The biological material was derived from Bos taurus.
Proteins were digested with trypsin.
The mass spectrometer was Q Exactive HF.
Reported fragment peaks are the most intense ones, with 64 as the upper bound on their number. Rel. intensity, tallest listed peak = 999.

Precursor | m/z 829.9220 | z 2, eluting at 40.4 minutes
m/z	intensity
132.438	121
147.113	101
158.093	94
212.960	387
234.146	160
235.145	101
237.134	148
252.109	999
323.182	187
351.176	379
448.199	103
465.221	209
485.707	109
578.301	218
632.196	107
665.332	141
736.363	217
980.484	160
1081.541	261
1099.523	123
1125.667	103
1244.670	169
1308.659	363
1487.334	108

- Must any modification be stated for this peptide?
  Yes. Modification list: oxidation on M12.

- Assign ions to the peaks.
  * 147.113 = y1
* 234.146 = y2
* 736.363 = y7
* 1081.541 = y10
* 1308.659 = y12
* 252.109 = b3
* 351.176 = b4
* 465.221 = b5
* 578.301 = b6
* 980.484 = b10
* 1244.670 = y12-CH4SO
* 448.199 = b5-NH3
* 323.182 = a4
* 237.134 = HV internal

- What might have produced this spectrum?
  GGHVNLTMLGAM[Oxidation]QVSK (confidence 98%)

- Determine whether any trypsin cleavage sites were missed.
  No, none.